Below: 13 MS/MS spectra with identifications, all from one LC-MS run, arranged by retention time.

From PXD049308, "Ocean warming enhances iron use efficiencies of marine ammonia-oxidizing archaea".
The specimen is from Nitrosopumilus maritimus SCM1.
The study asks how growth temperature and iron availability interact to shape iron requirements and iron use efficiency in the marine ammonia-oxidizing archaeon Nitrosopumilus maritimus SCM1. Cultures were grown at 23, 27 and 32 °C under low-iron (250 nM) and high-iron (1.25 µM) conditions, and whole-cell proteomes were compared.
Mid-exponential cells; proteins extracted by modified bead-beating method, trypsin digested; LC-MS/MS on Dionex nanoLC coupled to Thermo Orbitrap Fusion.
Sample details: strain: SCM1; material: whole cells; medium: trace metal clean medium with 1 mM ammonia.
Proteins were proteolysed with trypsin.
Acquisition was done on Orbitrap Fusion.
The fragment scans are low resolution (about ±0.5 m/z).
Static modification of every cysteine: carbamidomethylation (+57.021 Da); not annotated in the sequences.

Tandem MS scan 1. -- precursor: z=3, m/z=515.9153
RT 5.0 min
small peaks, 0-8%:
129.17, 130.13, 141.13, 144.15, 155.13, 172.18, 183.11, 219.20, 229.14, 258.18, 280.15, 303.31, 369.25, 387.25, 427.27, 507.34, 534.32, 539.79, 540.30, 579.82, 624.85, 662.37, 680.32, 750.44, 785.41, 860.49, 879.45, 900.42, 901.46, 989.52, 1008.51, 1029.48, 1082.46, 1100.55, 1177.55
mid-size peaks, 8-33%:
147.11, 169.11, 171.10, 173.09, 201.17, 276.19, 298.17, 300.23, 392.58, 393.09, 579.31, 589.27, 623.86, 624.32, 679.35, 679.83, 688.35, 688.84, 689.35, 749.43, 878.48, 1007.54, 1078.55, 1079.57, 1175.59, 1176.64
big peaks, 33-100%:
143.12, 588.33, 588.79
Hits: {"AVEAPAEESKEEEK": 0.99}
Mass error: +2.2 ppm
Bonds covered: 11 of 13
Protein: 30S ribosomal protein S24e (Nmar_0535, A9A218)
Observed mass: 1544.724 Da
Assigned peaks:
129.17: y1-H2O
143.12: a2
147.11: y1
171.10: b2
258.18: y2-H2O
276.19: y2
300.23: b3
387.25: y3-H2O
392.58: y10+++
534.32: y4
539.79: y9++
579.31: y10-H2O++
588.33: y10++
623.86: y11++
662.37: y5
679.35: y12-H2O++
688.35: y12++
749.43: y6
750.44: y6 M+1
860.49: y7-H2O
878.48: y7
879.45: y7 M+1
989.52: y8-H2O
1007.54: y8
1008.51: y8 M+1
1078.55: y9
1079.57: y9 M+1
1175.59: y10
1176.64: y10 M+1

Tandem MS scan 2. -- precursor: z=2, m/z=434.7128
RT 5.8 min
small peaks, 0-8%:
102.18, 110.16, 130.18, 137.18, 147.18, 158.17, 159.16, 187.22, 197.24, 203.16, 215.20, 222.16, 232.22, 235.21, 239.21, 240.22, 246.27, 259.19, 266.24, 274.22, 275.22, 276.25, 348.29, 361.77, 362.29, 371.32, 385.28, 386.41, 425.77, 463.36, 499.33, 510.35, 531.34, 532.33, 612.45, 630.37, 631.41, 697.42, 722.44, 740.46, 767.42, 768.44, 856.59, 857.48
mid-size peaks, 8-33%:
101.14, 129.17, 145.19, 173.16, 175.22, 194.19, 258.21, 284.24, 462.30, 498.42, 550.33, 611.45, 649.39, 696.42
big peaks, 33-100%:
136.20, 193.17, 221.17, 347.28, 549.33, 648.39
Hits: {"GYVSDATR": 0.99}
Mass error: +2.8 ppm
Bonds covered: 6 of 7
Protein: Peptidase M24 (Nmar_1724, A9A2U3)
Observed mass: 867.411 Da
Assigned peaks:
136.20: immonium Y
158.17: y1-NH3
175.22: y1
193.17: a2
203.16: b2-H2O
221.17: b2
258.21: y2-H2O
275.22: y5++
276.25: y2
347.28: y3
425.77: p-H2O++
462.30: y4
463.36: y4 M+1
531.34: y5-H2O
532.33: y5-NH3
549.33: y5
550.33: y5 M+1
630.37: y6-H2O
648.39: y6
649.39: y6 M+1

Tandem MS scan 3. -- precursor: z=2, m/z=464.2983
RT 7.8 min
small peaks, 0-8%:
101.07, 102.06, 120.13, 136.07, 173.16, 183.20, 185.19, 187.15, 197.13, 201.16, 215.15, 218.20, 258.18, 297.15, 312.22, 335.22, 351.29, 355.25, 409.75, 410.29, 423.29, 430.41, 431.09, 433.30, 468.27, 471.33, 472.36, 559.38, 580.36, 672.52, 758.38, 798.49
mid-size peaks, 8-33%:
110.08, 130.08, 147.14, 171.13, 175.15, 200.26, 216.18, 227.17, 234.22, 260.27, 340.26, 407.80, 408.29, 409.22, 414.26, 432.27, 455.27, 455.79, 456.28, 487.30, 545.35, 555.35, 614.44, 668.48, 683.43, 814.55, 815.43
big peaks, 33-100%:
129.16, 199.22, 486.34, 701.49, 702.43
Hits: {"IISKPELK": 0.90}
Mass error: +2.1 ppm
Bonds covered: 6 of 7
Observed mass: 926.582 Da
Assigned peaks:
129.16: y1-H2O
147.14: y1
199.22: a2
227.17: b2
260.27: y2
351.29: y6++
407.80: y7++
455.27: p-H2O++
468.27: y4-H2O
486.34: y4
487.30: y4 M+1
614.44: y5
668.48: b6
683.43: y6-H2O
701.49: y6
702.43: y6 M+1
814.55: y7

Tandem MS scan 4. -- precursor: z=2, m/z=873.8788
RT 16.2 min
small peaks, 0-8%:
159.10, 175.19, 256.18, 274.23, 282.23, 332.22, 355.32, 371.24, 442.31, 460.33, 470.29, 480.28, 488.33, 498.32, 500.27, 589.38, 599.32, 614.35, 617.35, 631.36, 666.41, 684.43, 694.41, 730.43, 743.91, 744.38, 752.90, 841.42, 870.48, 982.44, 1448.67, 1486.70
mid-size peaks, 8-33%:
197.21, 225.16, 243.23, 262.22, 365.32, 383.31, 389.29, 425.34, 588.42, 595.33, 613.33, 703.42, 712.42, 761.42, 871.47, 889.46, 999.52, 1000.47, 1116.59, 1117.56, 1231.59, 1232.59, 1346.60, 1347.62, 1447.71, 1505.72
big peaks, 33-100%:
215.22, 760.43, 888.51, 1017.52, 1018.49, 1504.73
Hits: {"EIGTDDVEQGDYYSR": 0.99}
Mass error: +2.9 ppm
Bonds covered: 13 of 14
Protein: Uncharacterized protein (Nmar_1042, A9A3K6)
Observed mass: 1745.743 Da
Assigned peaks:
175.19: y1
215.22: a2
225.16: b2-H2O
243.23: b2
262.22: y2
282.23: b3-H2O
383.31: b4-H2O
425.34: y3
488.33: a5
498.32: b5-H2O
500.27: y8-H2O++
588.42: y4
589.38: y4 M+1
613.33: b6-H2O
631.36: b6
703.42: y5
712.42: b7-H2O
730.43: b7
743.91: y13-H2O++
752.90: y13++
760.43: y6
761.42: y6 M+1
841.42: b8-H2O
870.48: y7-H2O
871.47: y7-NH3
888.51: y7
889.46: y7 M+1
999.52: y8-H2O
1017.52: y8
1018.49: y8 M+1
1116.59: y9
1117.56: y9 M+1
1231.59: y10
1232.59: y10 M+1
1346.60: y11
1347.62: y11 M+1
1447.71: y12
1448.67: y12 M+1
1486.70: y13-H2O
1504.73: y13
1505.72: y13 M+1

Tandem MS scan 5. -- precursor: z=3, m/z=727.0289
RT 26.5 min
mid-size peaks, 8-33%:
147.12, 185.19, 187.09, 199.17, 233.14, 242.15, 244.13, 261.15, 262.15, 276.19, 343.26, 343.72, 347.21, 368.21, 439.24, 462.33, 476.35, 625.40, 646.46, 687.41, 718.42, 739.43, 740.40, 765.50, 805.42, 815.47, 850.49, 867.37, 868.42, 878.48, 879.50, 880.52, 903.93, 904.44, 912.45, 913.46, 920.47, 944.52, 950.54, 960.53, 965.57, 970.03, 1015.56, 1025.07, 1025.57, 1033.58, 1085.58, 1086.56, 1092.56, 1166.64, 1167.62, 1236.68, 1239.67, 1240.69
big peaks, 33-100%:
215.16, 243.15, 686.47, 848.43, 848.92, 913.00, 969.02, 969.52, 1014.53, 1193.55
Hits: {"LEIQDSEKYEEEPLTLDK": 0.99}
Mass error: +3.2 ppm
Bonds covered: 10 of 17
Protein: Thrombospondin (Nmar_1325, A9A2I2)
Observed mass: 2178.065 Da
Assigned peaks:
147.12: y1
215.16: a2
243.15: b2
262.15: y2
343.72: y6++ or b6++
476.35: y4
686.47: y6
687.41: y6 M+1
815.47: y7 or b7
848.43: y14++
912.45: y15++
944.52: y8
950.54: b16-H2O++
969.02: y16++
1033.58: y17++
1236.68: y10

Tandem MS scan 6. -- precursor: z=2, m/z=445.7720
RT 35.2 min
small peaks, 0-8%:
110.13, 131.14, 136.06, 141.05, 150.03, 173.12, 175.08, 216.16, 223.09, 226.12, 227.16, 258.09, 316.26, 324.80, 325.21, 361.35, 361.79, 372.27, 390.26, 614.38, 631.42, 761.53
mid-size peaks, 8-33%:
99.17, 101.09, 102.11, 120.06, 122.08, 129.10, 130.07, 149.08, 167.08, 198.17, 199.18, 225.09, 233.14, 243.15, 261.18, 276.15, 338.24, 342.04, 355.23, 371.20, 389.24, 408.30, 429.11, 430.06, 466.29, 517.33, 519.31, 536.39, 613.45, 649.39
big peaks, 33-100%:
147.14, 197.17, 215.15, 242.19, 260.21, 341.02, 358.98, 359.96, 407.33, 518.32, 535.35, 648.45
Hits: {"ELLQFLK": 0.99}
Mass error: +2.4 ppm
Bonds covered: 6 of 6
Protein: Metallophosphoesterase (Nmar_1212, A9A5V3)
Observed mass: 889.529 Da
Assigned peaks:
120.06: immonium F
129.10: y1-H2O
147.14: y1
215.15: a2
225.09: b2-H2O
242.19: y2-H2O
260.21: y2
324.80: y5++
338.24: b3-H2O
389.24: y3-H2O
407.33: y3
408.30: y3 M+1
466.29: b4-H2O
535.35: y4
536.39: y4 M+1
613.45: b5-H2O
648.45: y5
649.39: y5 M+1
761.53: y6

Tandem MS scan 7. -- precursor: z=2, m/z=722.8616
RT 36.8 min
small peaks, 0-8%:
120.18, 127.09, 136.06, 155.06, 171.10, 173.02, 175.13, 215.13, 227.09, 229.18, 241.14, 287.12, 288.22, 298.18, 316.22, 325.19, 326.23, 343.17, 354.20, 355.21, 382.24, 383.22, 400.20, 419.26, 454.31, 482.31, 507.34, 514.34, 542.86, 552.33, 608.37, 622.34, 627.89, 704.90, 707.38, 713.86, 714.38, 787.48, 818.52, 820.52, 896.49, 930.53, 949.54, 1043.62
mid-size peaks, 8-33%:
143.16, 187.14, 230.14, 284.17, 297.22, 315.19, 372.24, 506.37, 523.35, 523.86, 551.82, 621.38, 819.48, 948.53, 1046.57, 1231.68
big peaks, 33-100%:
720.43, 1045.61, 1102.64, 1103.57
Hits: {"GDGIGPEVVDSMLR": 0.99}
Mass error: +4.1 ppm
Bonds covered: 12 of 13
Protein: Isocitrate dehydrogenase (NAD(+)) (Nmar_1379, A9A2N6)
Observed mass: 1443.709 Da
Assigned peaks:
155.06: b2-H2O
173.02: b2
175.13: y1
230.14: b3
288.22: y2
315.19: a4
325.19: b4-H2O
326.23: b4-NH3
343.17: b4
372.24: a5
382.24: b5-H2O
383.22: b5-NH3
400.20: b5
419.26: y3
506.37: y4
507.34: y4 M+1
523.35: y9++
551.82: y10++
621.38: y5
622.34: y5 M+1
707.38: b8-H2O
720.43: y6
819.48: y7
820.52: y7 M+1
930.53: y8-H2O
948.53: y8
949.54: y8 M+1
1045.61: y9
1046.57: y9 M+1
1102.64: y10
1103.57: y10 M+1

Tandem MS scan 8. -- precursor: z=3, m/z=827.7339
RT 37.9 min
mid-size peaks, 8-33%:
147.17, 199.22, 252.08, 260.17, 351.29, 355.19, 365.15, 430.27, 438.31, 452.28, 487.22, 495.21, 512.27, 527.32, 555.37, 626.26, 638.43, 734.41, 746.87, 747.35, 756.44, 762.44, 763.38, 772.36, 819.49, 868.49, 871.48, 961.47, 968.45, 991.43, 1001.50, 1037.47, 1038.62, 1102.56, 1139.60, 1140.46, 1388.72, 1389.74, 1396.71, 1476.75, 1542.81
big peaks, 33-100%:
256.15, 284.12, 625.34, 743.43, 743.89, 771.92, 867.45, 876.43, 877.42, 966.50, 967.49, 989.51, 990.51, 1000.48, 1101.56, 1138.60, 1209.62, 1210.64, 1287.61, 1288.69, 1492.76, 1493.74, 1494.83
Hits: {"GGHIPDANNIPWATAVNDADGTFK": 0.99}
Mass error: +3.1 ppm
Bonds covered: 13 of 23
Protein: Sulfurtransferase (Nmar_0441, A9A5D8)
Observed mass: 2480.180 Da
Assigned peaks:
147.17: y1
252.08: b3
365.15: b4
452.28: y4
495.21: b10++
638.43: y6
734.41: a8
747.35: y14++
762.44: b8
867.45: y8
868.49: y8 M+1
876.43: b9
877.42: b9 M+1
966.50: y9
967.49: y9 M+1
989.51: b10
990.51: b10 M+1
1037.47: y10
1038.62: y10 M+1
1138.60: y11
1139.60: y11 M+1
1209.62: y12
1210.64: y12 M+1
1492.76: y14
1493.74: y14 M+1

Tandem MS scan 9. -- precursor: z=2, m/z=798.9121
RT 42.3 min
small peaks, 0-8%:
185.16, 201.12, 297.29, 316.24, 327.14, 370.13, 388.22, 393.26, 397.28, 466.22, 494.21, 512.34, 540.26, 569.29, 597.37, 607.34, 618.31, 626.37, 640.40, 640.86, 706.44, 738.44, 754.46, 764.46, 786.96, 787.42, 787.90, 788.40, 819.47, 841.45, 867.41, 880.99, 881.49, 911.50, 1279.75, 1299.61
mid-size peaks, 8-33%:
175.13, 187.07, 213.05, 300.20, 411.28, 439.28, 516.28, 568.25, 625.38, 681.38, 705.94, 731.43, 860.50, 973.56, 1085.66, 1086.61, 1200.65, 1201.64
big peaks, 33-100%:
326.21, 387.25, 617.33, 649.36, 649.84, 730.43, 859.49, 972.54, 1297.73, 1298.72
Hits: {"ADIPDLIELTEPDR": 0.99}
Mass error: +3.4 ppm
Bonds covered: 11 of 13
Protein: peptidylprolyl isomerase (Nmar_0007, A9A4Z8)
Observed mass: 1595.810 Da
Assigned peaks:
175.13: y1
187.07: b2
300.20: b3
370.13: y3-NH3
387.25: y3
388.22: y3 M+1
397.28: b4
494.21: b5-H2O
512.34: b5
516.28: y4
597.37: a6
607.34: b6-H2O
617.33: y5
618.31: y5 M+1
625.38: b6
626.37: b6 M+1
640.40: y11-H2O++
649.36: y11++
705.94: y12++
730.43: y6
731.43: y6 M+1
738.44: b7
754.46: y13-H2O++
841.45: y7-H2O
859.49: y7
860.50: y7 M+1
867.41: b8
972.54: y8
973.56: y8 M+1
1085.66: y9
1086.61: y9 M+1
1200.65: y10
1201.64: y10 M+1
1297.73: y11
1298.72: y11 M+1

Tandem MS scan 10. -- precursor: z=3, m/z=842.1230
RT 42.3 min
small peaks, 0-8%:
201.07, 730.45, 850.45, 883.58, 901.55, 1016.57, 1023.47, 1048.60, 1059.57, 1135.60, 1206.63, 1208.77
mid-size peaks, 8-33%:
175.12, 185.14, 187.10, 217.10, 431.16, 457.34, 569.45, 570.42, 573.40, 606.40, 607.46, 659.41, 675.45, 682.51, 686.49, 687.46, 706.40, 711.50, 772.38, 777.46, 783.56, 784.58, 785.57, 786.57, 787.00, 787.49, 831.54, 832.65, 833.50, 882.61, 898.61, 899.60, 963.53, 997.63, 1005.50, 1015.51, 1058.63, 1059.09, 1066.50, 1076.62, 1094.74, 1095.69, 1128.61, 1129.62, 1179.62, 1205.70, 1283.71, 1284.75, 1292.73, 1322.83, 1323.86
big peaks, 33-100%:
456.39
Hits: {"SQEGKEEGLGIINGDVIVLPDTLK": 0.90}
Mass error: +1.6 ppm
Bonds covered: 9 of 23
Protein: Imidazole glycerol phosphate synthase subunit HisH (hisH, A9A5X2)
Observed mass: 2523.347 Da
Assigned peaks:
573.40: y5
659.41: b6
686.49: y6
687.46: y6 M+1
785.57: y7
831.54: y16-H2O++
898.61: y8
899.60: y8 M+1
997.63: y9
1015.51: b10
1016.57: b10 M+1
1094.74: y10-H2O
1128.61: b11
1129.62: b11 M+1
1283.71: y12
1284.75: y12 M+1

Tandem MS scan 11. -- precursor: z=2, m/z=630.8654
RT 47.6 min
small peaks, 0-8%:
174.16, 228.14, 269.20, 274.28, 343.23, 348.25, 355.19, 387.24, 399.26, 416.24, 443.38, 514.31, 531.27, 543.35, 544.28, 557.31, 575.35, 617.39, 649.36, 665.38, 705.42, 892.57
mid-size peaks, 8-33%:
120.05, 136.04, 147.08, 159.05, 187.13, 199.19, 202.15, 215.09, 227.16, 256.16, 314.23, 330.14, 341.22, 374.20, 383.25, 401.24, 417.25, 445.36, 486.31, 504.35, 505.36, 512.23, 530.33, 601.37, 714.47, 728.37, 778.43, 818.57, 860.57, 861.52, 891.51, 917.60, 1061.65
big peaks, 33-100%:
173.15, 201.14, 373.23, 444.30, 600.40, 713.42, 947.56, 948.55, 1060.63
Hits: {"SLLSFLGVAPEK": 0.99}
Mass error: +2.9 ppm
Bonds covered: 9 of 11
Protein: Rhodanese domain protein (Nmar_1697, A9A2R6)
Observed mass: 1259.716 Da
Assigned peaks:
120.05: immonium F
147.08: y1
173.15: a2
201.14: b2
314.23: b3
348.25: y7-H2O++
355.19: y3-H2O
373.23: y3
374.20: y3 M+1
383.25: b4-H2O
401.24: b4
444.30: y4
445.36: y4 M+1
530.33: b5-H2O
531.27: b5-H2O M+1
543.35: y5
600.40: y6
601.37: y6 M+1
713.42: y7
714.47: y7 M+1
860.57: y8
947.56: y9
948.55: y9 M+1
1060.63: y10
1061.65: y10 M+1

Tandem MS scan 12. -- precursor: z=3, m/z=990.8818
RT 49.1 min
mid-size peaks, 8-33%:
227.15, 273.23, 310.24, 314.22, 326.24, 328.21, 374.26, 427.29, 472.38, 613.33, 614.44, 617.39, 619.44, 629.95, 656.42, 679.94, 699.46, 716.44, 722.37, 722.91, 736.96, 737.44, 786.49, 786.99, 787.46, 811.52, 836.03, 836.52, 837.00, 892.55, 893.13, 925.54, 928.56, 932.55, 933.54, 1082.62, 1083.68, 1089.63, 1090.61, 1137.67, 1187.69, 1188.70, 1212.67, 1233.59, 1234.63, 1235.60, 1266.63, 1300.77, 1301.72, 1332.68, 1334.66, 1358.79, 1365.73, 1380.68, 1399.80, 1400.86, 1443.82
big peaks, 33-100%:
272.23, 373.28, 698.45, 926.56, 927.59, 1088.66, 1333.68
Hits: {"ELAPGTLHIPESIGGVVLVYNIPEVPEK": 0.90}
Mass error: +4.1 ppm
Bonds covered: 13 of 27
Protein: Phosphate ABC transporter, periplasmic phosphate-binding protein (Nmar_0479, A9A189)
Observed mass: 2969.624 Da
Assigned peaks:
314.22: b3
373.28: y3
374.26: y3 M+1
472.38: y4
679.94: b13++
698.45: y6
699.46: y6 M+1
736.96: b15++
786.49: b16++
811.52: y7
836.03: b17++
892.55: b18++
925.54: y8
932.55: b9
1088.66: y9
1089.63: y9 M+1
1187.69: y10
1188.70: y10 M+1
1300.77: y11
1301.72: y11 M+1
1358.79: b13
1399.80: y12

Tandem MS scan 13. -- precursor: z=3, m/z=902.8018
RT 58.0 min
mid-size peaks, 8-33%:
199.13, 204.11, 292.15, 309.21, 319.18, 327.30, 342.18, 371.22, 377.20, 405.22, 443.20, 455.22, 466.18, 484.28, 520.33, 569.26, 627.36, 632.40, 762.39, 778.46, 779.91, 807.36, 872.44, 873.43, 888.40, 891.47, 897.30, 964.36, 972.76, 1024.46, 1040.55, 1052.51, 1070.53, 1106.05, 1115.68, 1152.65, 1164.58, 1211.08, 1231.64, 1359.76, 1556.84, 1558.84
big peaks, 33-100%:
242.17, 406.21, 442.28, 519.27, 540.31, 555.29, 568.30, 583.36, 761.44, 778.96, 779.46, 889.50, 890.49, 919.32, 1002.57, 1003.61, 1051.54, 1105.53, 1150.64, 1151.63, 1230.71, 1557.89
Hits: {"IGAYYPIGSEVPTQDIIQELLSDGK": 0.99}
Mass error: +1.3 ppm
Bonds covered: 16 of 24
Protein: 5-formyltetrahydrofolate cyclo-ligase (Nmar_1118, A9A4N6)
Observed mass: 2705.384 Da
Assigned peaks:
204.11: y2
242.17: b3
319.18: y3
377.20: a4
405.22: b4
406.21: y4
519.27: y5
520.33: y5 M+1
540.31: a5
568.30: b5
632.40: y6
761.44: y7
762.39: y7 M+1
778.46: b7
778.96: y14++
872.44: y8-NH3
889.50: y8
890.49: y8 M+1
1002.57: y9
1003.61: y9 M+1
1051.54: b10
1052.51: b10 M+1
1070.53: y20++
1115.68: y10
1150.64: b11
1230.71: y11
1231.64: y11 M+1
1556.84: y14